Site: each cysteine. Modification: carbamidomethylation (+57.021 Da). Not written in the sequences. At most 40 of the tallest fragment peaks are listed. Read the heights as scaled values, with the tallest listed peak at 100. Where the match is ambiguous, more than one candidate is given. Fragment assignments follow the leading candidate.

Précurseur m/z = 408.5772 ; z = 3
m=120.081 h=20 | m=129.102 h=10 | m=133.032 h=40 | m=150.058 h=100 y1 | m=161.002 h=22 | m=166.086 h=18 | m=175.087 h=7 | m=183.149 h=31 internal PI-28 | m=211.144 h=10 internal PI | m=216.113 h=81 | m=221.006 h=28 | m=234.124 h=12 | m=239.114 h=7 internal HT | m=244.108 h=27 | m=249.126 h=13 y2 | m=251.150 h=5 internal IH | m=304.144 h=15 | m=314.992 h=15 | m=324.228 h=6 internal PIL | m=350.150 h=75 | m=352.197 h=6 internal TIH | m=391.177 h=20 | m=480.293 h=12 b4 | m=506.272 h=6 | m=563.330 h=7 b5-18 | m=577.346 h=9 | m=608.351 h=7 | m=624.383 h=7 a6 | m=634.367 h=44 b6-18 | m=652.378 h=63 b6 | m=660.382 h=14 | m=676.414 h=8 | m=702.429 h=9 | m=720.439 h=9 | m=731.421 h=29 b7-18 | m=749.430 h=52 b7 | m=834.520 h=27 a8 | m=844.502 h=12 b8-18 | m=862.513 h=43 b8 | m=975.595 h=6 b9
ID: KTIHTAPILVM [firm, 99%]
Monoisotopic mass: 1222.7108 Da
Error: -0.8 ppm
Bond coverage: 6 of 10
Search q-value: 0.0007
Measured neutral mass: 1222.710 Da
Termini: one end was not made by the enzyme

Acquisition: The sample was sourced from Caenorhabditis elegans. Meiotic nuclei isolated from young adults; anti-HA immunoprecipitation of SYP-4::HA, SDS-PAGE, in-gel trypsin or chymotrypsin digestion; nanoLC C18 (HSS T3) coupled to Orbitrap Fusion Lumos, positive mode, data-dependent MS/MS; Mascot search with phospho (STY). Conditions of this sample: strain: syp-4::ha(ie29); gfp::cosa-1(meIs8); genotype: HA-tagged SYP-4, GFP-tagged COSA-1; material: meiotic nuclei from germline; time: young adult (48 hours after L1); medium: peptone-enriched nematode growth medium with E. coli OP50; treatment: bait: anti-HA antibody (SYP-4::HA); extract: anti-HA immunoprecipitation, in-gel digestion. Protein digestion was performed with chymotrypsin.